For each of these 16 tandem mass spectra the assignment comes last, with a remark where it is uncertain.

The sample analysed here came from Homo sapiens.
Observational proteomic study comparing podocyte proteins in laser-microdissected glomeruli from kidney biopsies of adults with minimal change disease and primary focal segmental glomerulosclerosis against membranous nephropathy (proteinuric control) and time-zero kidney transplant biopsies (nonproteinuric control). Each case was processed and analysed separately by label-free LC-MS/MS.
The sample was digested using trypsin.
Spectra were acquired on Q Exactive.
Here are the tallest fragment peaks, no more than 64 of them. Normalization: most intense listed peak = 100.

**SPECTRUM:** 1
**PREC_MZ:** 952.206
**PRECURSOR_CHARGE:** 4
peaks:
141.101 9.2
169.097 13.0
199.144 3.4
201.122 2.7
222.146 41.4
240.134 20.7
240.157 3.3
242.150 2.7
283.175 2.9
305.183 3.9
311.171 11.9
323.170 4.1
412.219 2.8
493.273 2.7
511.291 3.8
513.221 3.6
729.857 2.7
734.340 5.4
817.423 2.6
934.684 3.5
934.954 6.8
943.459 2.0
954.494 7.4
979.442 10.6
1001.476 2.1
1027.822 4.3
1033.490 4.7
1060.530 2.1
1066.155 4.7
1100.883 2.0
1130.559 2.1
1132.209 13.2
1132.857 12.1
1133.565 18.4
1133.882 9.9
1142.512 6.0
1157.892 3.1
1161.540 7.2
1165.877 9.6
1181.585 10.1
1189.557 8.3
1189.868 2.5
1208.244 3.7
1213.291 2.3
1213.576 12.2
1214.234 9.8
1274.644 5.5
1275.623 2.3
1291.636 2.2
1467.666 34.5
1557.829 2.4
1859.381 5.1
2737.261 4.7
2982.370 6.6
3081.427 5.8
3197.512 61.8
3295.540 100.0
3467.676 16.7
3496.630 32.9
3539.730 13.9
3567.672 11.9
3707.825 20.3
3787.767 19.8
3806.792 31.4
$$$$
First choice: unassigned

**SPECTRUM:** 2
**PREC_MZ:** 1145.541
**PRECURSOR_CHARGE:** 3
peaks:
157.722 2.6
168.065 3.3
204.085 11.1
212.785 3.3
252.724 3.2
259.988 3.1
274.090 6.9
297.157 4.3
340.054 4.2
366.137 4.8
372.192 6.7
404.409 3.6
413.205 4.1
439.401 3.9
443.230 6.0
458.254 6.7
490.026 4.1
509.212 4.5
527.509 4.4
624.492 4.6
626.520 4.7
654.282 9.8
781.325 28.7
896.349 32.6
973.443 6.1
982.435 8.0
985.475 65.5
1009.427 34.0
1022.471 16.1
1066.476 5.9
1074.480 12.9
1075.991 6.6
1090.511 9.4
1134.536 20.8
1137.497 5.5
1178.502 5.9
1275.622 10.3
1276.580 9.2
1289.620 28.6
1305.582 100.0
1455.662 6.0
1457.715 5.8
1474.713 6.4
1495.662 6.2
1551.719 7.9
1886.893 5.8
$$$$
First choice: VTPTEEHVEGPLPSPVTNGTSPAQLN[Deamidated]GGSAC[Carbamidomethyl]SSR - 0.60
Explained peaks:
297.157  internal-PAQ
509.212  y(4)
781.325  y(8)
896.349  y(9)
1009.427  y(10)
1022.471  b(9)
1137.497  y(11)
1289.620  b(12)
1305.582  y(13)

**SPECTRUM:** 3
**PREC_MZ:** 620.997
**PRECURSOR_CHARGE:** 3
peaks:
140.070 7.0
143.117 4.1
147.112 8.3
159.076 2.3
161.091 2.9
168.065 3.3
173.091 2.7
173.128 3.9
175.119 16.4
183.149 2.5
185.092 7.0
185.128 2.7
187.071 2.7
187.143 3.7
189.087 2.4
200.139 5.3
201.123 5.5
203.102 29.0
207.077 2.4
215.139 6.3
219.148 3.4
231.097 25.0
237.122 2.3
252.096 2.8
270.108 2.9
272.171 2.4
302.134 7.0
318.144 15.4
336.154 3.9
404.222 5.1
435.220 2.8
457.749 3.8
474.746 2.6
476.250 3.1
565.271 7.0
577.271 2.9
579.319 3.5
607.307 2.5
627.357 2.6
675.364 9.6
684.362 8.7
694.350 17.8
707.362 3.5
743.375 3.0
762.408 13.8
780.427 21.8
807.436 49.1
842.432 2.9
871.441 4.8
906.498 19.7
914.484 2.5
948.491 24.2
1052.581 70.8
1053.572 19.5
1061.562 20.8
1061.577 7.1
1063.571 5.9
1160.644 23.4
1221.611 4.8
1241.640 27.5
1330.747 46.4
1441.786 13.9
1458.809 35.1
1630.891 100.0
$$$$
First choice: TEATQGLVLWSGK[Methyl]ATER - 0.85
Explained peaks:
173.091  internal-AT
175.119  y(1)
200.139  internal-GK[Methyl]
203.102  a(2)
231.097  b(2)
302.134  b(3)
474.746  y(8)^2+
476.250  y(4)
684.362  b(13)-18^2+
762.408  y(7)
780.427  y(14)^2+
807.436  y(15)-17^2+
948.491  y(8)
1061.577  y(9)
1160.644  y(10)
1330.747  y(12)
1441.786  y(13)-17
1458.809  y(13)
1630.891  y(15)

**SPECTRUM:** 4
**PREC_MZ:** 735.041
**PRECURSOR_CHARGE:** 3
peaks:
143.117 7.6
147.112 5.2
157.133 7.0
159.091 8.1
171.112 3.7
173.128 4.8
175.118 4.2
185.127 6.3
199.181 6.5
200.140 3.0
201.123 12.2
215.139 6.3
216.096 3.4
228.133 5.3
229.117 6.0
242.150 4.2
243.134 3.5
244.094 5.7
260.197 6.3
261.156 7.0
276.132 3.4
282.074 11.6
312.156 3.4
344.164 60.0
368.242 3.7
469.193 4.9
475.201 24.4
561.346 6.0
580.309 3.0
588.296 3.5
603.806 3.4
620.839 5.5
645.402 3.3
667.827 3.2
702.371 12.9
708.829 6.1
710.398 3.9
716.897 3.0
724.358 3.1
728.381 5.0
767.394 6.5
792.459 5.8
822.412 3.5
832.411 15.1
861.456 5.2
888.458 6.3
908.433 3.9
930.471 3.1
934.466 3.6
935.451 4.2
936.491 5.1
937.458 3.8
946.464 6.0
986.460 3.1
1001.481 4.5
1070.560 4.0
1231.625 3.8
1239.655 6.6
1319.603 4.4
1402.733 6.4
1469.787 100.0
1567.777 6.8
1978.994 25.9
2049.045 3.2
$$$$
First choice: IAQDLEMYGINYFEIK[Methyl]NK - 0.35; or IAQDLEMYGINYFE[Methyl]IKNK - 0.05
The fragments leave the site open.
Explained peaks for the first candidate:
147.112  y(1)
157.133  a(2)
185.127  b(2)
261.156  y(2)
645.402  y(5)
767.394  y(12)^2+
792.459  y(6)
888.458  y(14)^2+
937.458  y(15)-17^2+
1001.481  y(16)-17^2+
1239.655  y(10)
1402.733  y(11)

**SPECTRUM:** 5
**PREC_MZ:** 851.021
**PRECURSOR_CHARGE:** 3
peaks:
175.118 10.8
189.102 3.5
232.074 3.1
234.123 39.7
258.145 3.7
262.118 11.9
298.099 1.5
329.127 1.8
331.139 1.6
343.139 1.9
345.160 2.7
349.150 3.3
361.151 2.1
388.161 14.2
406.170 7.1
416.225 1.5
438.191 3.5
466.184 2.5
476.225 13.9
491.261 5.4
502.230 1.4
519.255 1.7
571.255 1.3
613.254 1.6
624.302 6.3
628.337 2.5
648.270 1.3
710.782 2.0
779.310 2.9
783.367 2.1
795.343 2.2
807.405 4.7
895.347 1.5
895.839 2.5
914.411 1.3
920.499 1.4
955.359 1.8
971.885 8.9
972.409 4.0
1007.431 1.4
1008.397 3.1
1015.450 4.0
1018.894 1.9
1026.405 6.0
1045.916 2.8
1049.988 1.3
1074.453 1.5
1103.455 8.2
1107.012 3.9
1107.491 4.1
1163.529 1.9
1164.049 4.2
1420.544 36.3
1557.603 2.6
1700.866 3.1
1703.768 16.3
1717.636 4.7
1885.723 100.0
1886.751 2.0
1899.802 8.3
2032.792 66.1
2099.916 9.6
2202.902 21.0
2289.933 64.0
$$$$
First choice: [Carbamidomethyl]-GFSGIFPAC[Carbamidomethyl]HPC[Carbamidomethyl]HAC[Carbamidomethyl]FGDWDR - 0.70
Explained peaks:
175.118  y(1)
232.074  internal-AC[Carbamidomethyl]
234.123  a(2)
258.145  internal-SGI
262.118  b(2)
329.127  internal-PAC[Carbamidomethyl]
331.139  b(3)-18
349.150  b(3)
388.161  b(4)-18
406.170  b(4)
466.184  internal-PAC[Carbamidomethyl]H
476.225  y(3)
491.261  a(5)
519.255  b(5)
648.270  y(5)
710.782  y(11)^2+
779.310  y(12)^2+
795.343  y(6)
955.359  y(7)
1008.397  y(8)-18
1026.405  y(8)
1420.544  y(11)
1557.603  y(12)
1717.636  y(13)
1885.723  y(15)
2032.792  y(16)
2202.902  y(18)
2289.933  y(19)

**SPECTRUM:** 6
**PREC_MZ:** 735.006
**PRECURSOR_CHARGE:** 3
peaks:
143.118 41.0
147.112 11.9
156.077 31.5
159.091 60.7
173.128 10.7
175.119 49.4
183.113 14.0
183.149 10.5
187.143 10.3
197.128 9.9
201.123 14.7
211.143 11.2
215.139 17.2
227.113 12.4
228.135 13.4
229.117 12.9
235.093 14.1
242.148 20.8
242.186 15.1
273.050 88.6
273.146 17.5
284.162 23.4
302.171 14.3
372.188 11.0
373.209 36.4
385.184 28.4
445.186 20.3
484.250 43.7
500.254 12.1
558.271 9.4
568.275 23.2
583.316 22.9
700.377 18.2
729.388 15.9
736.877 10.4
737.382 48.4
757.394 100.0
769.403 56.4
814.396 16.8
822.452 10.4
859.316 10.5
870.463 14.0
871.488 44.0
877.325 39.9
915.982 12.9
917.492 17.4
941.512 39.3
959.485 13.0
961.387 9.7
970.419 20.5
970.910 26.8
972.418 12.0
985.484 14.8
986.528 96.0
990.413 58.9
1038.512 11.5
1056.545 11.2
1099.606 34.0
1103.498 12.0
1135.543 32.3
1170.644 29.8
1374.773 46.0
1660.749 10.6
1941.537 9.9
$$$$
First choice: C[Carbamidomethyl]QK[Formyl]IC[Carbamidomethyl]DQWDALGSLTHSR - 0.60; or [Formyl]-C[Carbamidomethyl]QKIC[Carbamidomethyl]DQWDALGSLTHSR - 0.25
The fragments leave the site open.
Explained peaks for the first candidate:
159.091  immonium W
175.119  y(1)
242.148  internal-ALG
284.162  internal-SLT-18
302.171  internal-SLT
445.186  b(3)
500.254  y(4)
558.271  b(4)
700.377  y(6)
757.394  y(7)
941.512  y(9)
961.387  b(7)
1056.545  y(10)

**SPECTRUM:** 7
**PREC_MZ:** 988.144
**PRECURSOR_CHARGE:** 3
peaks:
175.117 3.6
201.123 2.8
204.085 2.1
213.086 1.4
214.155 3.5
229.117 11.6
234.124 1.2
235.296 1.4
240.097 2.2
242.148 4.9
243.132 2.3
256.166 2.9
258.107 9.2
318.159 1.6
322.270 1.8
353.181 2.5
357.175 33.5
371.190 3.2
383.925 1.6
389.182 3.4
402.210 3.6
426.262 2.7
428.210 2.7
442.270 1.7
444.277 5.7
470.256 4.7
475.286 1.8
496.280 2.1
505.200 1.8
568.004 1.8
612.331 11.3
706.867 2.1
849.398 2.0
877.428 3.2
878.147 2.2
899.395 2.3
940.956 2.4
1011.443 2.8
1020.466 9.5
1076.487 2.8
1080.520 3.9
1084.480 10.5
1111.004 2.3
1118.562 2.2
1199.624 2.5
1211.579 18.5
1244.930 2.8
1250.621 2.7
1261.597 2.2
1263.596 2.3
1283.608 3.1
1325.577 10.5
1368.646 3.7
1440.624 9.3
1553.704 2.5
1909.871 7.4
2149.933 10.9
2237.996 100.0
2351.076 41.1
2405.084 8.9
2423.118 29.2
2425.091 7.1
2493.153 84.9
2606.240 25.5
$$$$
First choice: VEQIAAIAQELNELDYYDSH[Carbamidomethyl]NVNTR - 0.35
Explained peaks:
175.117  y(1)
201.123  a(2)
214.155  internal-QI-28
229.117  b(2)
240.097  internal-EQ-18
242.148  internal-QI
243.132  internal-EL
256.166  internal-IAA
258.107  internal-EQ
353.181  internal-EQI-18
357.175  b(3)
371.190  internal-EQI
470.256  b(4)
612.331  b(6)
1011.443  y(16)-17^2+
1111.004  y(18)-17^2+
1211.579  y(20)^2+
1325.577  y(10)
1440.624  y(11)
1553.704  y(12)
1909.871  y(15)
2149.933  y(17)-17
2237.996  y(18)
2351.076  y(19)
2405.084  y(20)-17
2493.153  y(21)
2606.240  y(22)

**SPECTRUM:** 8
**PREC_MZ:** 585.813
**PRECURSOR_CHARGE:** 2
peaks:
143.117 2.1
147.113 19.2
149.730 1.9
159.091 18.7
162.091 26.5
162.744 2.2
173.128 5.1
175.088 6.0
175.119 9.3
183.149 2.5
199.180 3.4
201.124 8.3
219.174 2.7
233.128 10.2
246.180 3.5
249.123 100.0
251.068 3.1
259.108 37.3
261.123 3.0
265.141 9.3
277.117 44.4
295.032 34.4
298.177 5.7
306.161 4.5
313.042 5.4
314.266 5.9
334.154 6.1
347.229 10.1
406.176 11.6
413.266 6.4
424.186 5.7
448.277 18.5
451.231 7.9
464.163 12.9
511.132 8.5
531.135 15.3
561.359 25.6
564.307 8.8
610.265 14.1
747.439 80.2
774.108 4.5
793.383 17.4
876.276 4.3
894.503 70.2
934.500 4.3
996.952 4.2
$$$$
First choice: [Delta:H(2)C(2)]-YSFWLTTVK - 0.90
Explained peaks:
147.113  y(1)
159.091  immonium W
162.091  a(1)
173.128  internal-TV-28
201.124  internal-TV
246.180  y(2)
249.123  a(2)
259.108  b(2)-18
277.117  b(2)
306.161  internal-FW-28
334.154  internal-FW
347.229  y(3)
406.176  b(3)-18
424.186  b(3)
448.277  y(4)
561.359  y(5)
610.265  b(4)
747.439  y(6)
894.503  y(7)

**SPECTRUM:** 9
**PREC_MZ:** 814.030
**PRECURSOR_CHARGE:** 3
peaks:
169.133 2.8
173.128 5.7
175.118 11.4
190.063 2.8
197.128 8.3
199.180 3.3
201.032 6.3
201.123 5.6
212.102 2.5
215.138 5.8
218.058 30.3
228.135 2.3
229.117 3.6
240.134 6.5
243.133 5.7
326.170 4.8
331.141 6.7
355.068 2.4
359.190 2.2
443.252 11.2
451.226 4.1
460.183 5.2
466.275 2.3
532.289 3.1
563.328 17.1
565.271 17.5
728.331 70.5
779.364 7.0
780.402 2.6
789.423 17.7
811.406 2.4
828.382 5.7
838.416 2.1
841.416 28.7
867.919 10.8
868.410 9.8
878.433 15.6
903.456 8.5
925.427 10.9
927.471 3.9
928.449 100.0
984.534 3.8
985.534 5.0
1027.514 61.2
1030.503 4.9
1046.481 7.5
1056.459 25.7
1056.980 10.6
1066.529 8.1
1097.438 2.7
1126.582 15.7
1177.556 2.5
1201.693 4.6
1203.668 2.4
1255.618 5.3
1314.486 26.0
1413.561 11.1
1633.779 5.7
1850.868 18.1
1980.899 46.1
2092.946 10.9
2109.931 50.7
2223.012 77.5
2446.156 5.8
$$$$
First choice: GC[Carbamidomethyl]IEMDTLNEEVVSLYNFER + a sodium ion in place of a proton (+21.982 Da) (site open) - 0.90
Explained peaks:
173.128  internal-SL-28
175.118  y(1)
190.063  a(2)
197.128  internal-TL-18
201.123  internal-SL
215.138  internal-TL
218.058  b(2)
228.135  internal-LN
229.117  internal-EV
243.133  internal-IE
331.141  b(3)
451.226  y(3)
460.183  b(4)
565.271  y(4)
728.331  y(5)
841.416  y(6)
867.919  y(14)^2+
925.427  y(15)^2+
928.449  y(7)
1027.514  y(8)
1126.582  y(9)
1255.618  y(10)
1314.486  b(11)
1413.561  b(12)
1633.779  y(13)
1980.899  y(16)
2109.931  y(17)
2223.012  y(18)

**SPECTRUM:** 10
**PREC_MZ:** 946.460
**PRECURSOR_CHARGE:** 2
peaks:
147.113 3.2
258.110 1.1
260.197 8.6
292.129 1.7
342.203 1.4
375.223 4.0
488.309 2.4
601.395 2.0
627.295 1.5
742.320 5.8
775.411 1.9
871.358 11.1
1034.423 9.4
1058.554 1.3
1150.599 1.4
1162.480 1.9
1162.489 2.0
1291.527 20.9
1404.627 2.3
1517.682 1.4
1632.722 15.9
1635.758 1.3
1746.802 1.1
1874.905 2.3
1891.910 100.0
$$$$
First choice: M[Oxidation]QQQLD[Dehydrated]EYQELLDIK - 0.70
Explained peaks:
147.113  y(1)
258.110  internal-QE
260.197  y(2)
292.129  internal-YQ
342.203  internal-LLD
375.223  y(3)
488.309  y(4)
601.395  y(5)
627.295  b(5)-18
742.320  b(6)
871.358  b(7)
1034.423  b(8)
1150.599  y(9)
1162.480  b(9)
1291.527  b(10)
1517.682  b(12)
1632.722  b(13)
1891.910  precursor

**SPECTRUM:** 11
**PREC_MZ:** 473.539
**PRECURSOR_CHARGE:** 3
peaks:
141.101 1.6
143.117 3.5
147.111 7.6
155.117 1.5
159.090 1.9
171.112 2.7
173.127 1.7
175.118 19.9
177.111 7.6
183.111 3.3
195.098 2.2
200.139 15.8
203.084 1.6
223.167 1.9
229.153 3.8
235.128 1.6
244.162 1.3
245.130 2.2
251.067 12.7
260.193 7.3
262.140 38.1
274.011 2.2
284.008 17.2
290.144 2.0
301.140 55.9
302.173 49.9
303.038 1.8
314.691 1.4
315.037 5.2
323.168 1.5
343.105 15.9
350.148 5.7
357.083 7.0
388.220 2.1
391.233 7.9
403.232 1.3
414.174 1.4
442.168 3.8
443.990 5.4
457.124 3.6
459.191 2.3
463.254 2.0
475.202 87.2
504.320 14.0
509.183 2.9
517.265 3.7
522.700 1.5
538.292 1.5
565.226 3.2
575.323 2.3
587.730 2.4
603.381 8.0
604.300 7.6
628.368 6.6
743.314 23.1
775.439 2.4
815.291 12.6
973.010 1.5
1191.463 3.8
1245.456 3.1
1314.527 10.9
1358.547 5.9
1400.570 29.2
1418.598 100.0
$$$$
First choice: NIFWTDSNLDR with a calcium ion in place of two protons (+37.947 Da) (unlocalised) - 0.40
Explained peaks:
159.090  immonium W
175.118  y(1)
200.139  a(2)
290.144  y(2)
403.232  y(3)
517.265  y(4)
522.700  y(8)^2+
587.730  y(9)-17^2+
604.300  y(5)
815.291  b(6)
1191.463  y(9)
1418.598  precursor

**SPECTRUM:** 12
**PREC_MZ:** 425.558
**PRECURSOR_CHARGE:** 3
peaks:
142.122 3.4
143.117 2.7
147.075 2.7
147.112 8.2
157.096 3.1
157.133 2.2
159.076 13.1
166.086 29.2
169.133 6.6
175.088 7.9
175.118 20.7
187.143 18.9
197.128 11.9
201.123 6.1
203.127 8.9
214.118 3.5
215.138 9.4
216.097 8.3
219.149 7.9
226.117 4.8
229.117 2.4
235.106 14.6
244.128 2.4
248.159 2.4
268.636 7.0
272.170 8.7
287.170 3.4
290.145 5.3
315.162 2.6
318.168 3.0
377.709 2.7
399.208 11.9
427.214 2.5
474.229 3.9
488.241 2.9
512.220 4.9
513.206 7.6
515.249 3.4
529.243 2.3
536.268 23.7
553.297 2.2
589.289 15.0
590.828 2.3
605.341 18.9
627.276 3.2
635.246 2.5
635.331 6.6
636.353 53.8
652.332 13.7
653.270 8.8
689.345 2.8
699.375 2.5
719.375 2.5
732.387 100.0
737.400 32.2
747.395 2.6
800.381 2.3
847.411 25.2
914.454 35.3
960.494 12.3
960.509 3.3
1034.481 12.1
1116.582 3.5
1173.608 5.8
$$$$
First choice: TGGVIDPVHSHR - 0.99
Explained peaks:
159.076  b(2)
175.118  y(1)
214.118  internal-GGV
216.097  b(3)
268.636  y(4)^2+
287.170  a(4)
315.162  b(4)
318.168  y(5)^2+
399.208  y(3)
536.268  y(4)
635.331  y(5)
732.387  y(6)
847.411  y(7)
960.494  y(8)
1116.582  y(10)
1173.608  y(11)

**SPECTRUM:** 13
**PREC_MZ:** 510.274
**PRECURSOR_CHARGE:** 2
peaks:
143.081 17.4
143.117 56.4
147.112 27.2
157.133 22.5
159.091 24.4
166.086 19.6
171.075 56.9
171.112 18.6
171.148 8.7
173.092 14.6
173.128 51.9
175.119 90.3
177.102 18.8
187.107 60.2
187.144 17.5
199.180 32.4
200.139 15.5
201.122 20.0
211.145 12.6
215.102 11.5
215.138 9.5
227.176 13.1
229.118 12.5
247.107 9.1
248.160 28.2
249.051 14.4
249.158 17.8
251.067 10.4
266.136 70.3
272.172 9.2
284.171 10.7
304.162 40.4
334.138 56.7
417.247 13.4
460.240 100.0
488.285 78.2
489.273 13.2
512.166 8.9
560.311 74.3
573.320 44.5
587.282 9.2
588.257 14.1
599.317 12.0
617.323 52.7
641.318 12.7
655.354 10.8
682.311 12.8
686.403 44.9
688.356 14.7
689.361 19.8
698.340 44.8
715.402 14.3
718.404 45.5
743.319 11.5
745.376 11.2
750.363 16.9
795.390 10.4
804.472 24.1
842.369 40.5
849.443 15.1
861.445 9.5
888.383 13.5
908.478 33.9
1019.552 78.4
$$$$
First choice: [Delta:H(2)C(2)]-SGYLLPDTK - 0.80
Explained peaks:
143.081  a(2)
147.112  y(1)
171.075  b(2)
248.160  y(2)
334.138  b(3)
460.240  y(4)
560.311  b(5)
573.320  y(5)
686.403  y(6)

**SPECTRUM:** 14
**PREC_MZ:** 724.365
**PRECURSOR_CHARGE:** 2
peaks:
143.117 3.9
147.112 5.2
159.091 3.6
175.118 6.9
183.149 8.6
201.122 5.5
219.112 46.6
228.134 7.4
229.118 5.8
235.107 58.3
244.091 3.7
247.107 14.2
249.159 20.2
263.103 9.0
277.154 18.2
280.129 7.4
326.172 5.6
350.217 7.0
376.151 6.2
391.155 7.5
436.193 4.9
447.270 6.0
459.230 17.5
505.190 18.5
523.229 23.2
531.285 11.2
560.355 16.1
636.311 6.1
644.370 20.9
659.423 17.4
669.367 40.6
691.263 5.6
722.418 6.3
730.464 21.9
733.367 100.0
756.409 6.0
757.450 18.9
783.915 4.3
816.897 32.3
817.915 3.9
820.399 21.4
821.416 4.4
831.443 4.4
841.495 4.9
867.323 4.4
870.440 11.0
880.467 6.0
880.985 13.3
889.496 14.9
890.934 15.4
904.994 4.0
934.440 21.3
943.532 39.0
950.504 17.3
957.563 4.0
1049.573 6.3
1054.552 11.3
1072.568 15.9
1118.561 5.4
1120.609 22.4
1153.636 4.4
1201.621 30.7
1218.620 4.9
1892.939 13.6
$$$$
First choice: [Delta:H(2)C(2)]-GYEEWLLNEIR - 0.85
Explained peaks:
159.091  immonium W
175.118  y(1)
219.112  a(2)
247.107  b(2)
376.151  b(3)
505.190  b(4)
531.285  y(4)
644.370  y(5)
691.263  b(5)
757.450  y(6)
943.532  y(7)
1054.552  y(8)-18
1072.568  y(8)
1201.621  y(9)

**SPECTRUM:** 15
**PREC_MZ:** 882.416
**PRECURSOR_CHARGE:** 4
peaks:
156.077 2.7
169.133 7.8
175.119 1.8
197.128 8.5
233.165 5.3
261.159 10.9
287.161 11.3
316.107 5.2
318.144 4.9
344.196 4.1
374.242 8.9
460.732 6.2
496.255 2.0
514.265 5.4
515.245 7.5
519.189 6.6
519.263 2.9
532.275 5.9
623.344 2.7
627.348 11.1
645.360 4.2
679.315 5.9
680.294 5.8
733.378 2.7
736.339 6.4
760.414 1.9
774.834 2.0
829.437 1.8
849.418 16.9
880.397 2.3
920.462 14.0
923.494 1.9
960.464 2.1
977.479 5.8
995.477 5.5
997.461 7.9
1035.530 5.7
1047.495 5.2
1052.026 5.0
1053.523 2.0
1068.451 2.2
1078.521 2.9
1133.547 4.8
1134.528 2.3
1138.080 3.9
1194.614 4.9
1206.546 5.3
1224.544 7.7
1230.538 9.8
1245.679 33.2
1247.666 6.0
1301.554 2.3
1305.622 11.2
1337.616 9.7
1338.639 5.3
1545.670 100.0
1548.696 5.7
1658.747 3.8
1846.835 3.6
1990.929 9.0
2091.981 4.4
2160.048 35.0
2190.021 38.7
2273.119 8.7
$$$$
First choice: AHNQDLGLAGSC[Carbamidomethyl]LPVFSTLPFAYC[Carbamidomethyl]NIHQVC[Carbamidomethyl]H - 0.99
Explained peaks:
156.077  y(1)
169.133  internal-PV-28
197.128  internal-PV
316.107  y(2)
344.196  internal-PVF
460.732  b(9)^2+
532.275  internal-PVFST
645.360  internal-PVFSTL
679.315  b(6)
680.294  y(5)
736.339  b(7)
849.418  b(8)
880.397  y(14)^2+
920.462  b(9)
960.464  b(10)-17
977.479  b(10)
995.477  b(27)^3+
997.461  y(16)^2+
1047.495  b(11)-17
1206.546  b(12)-18
1224.544  b(12)
1301.554  y(10)
1337.616  b(13)
1545.670  y(12)
1658.747  y(13)
1846.835  y(15)
2190.021  y(18)

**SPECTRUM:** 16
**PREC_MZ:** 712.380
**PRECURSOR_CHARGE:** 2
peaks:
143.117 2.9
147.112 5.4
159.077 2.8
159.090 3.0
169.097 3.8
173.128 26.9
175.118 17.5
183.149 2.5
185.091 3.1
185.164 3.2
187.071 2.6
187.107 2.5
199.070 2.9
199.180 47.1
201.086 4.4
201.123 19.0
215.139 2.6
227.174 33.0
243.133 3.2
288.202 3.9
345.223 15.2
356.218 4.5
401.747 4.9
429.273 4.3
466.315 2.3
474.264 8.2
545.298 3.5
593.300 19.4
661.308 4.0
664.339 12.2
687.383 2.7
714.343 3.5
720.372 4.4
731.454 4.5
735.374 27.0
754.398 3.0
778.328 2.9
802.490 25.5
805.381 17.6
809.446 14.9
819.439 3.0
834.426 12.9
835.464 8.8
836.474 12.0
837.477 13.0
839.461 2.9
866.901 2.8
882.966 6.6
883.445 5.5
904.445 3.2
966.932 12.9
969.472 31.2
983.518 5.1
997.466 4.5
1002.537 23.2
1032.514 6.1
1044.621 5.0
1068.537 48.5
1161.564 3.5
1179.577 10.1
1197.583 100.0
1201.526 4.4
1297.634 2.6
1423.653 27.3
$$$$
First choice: LIEVN[Ammonia-loss]GQNVEGLR - 0.40; or LIEVNGQ[Ammonia-loss]NVEGLR - 0.20; or LIEVNGQN[Ammonia-loss]VEGLR - 0.10
The fragments leave the site open.
Explained peaks for the first candidate:
159.077  internal-EG-28
175.118  y(1)
187.071  internal-EG
199.180  a(2)
215.139  internal-IE-28
227.174  b(2)
243.133  internal-IE
288.202  y(2)
345.223  y(3)
356.218  b(3)
474.264  y(4)
969.472  y(9)
1068.537  y(10)
1179.577  y(11)-18
1197.583  y(11)